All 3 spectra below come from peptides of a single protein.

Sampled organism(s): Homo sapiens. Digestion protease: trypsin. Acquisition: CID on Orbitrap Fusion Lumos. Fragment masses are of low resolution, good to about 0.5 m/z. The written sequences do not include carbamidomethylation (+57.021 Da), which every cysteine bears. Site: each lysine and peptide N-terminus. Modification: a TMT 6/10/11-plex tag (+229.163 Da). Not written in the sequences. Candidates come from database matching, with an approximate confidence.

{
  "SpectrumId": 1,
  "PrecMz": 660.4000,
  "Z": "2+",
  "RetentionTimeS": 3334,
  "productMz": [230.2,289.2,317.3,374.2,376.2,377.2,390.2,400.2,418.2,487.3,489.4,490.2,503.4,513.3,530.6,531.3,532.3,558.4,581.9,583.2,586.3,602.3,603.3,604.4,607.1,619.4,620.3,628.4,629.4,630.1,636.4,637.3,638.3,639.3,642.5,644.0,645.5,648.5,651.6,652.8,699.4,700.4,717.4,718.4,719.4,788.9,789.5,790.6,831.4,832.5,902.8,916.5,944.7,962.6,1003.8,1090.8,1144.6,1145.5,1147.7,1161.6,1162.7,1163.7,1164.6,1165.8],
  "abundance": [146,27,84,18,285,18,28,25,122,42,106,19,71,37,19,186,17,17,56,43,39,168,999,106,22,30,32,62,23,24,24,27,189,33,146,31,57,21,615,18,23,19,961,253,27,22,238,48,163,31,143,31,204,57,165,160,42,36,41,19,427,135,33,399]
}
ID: STLADNIK, probability 0.99
Interpreted peaks: 603.3 (y_3), 717.4 (b_5), 651.6 (precursor-H2O++), 376.2 (y_1), 718.4 (y_4), 789.5 (y_5), 944.7 (b_7), 531.3 (b_3), 602.3 (b_4), 1003.8 (y_7), 831.4 (b_6), 418.2 (b_2), 604.4 (y_3 13C), 489.4 (y_2), 317.3 (b_1), 503.4 (a_3), 790.6 (y_5 13C), 586.3 (y_3-NH3), 513.3 (b_3-H2O), 832.5 (b_6 13C), 390.2 (a_2), 289.2 (a_1), 719.4 (y_4 13C), 400.2 (b_2-H2O), 699.4 (b_5-H2O), 490.2 (y_2 13C), 377.2 (y_1 13C), 532.3 (b_3 13C)

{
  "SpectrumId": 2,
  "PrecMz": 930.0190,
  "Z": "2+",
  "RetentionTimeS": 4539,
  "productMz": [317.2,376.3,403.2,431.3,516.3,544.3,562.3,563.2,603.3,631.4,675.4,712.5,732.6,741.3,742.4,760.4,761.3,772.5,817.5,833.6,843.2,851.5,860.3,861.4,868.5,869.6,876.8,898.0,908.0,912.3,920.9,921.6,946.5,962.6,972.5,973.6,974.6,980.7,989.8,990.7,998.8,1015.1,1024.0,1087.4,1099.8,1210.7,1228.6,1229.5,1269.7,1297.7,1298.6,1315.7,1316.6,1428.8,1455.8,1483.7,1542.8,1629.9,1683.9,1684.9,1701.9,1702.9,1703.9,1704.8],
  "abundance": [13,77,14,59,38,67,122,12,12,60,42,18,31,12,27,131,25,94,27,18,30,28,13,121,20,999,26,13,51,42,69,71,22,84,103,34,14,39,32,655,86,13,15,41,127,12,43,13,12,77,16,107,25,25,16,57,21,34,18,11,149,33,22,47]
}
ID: SNLSETEPPLWK, probability 0.99
Interpreted peaks: 869.6 (y_5), 990.7 (b_7), 760.4 (b_5), 1099.8 (y_7), 562.3 (y_2), 861.4 (b_6), 1315.7 (y_9), 972.5 (b_7-H2O), 772.5 (y_4), 998.8 (y_6), 376.3 (y_1), 631.4 (b_4), 431.3 (b_2), 1483.7 (b_11), 1228.6 (y_8), 675.4 (y_3), 1087.4 (b_8), 516.3 (a_3), 851.5 (y_5-H2O), 742.4 (b_5-H2O), 761.3 (b_5 13C), 1428.8 (y_10), 1316.6 (y_9 13C), 1542.8 (y_11), 403.2 (a_2), 1229.5 (y_8 13C), 317.2 (b_1), 563.2 (y_2 13C), 1210.7 (y_8-H2O)

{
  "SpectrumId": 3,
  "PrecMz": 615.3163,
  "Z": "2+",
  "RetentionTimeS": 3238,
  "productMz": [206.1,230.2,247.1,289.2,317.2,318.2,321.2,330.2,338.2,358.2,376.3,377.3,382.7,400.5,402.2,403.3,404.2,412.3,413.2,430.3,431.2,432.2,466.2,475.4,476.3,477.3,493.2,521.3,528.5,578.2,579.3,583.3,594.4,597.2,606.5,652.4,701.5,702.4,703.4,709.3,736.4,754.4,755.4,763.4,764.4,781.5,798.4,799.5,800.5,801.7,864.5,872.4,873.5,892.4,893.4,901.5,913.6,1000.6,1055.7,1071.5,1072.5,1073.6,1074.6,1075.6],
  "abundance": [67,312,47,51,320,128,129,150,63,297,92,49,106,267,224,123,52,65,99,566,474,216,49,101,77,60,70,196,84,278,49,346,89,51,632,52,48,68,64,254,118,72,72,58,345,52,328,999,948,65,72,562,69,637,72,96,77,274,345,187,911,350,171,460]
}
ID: QYGWQYR, probability 0.99
Interpreted peaks: 892.4 (b_5), 606.5 (precursor-H2O++), 872.4 (y_6), 764.4 (b_4), 358.2 (b_1), 578.2 (b_3), 709.3 (y_5), 521.3 (b_2), 330.2 (a_1), 321.2 (y_2-NH3), 736.4 (a_4), 864.5 (a_5), 893.4 (b_5 13C), 493.2 (a_2), 873.5 (y_6 13C), 338.2 (y_2), 652.4 (y_4), 466.2 (y_3), 579.3 (b_3 13C)

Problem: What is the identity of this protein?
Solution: Protein LEG1 homolog (LEG1, Q6P5S2).

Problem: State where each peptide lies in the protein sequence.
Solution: SNLSETEPPLWK (23-34), QYGWQYR (93-99), STLADNIK (213-220).

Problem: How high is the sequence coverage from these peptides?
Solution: Coverage 8% (27/330 residues).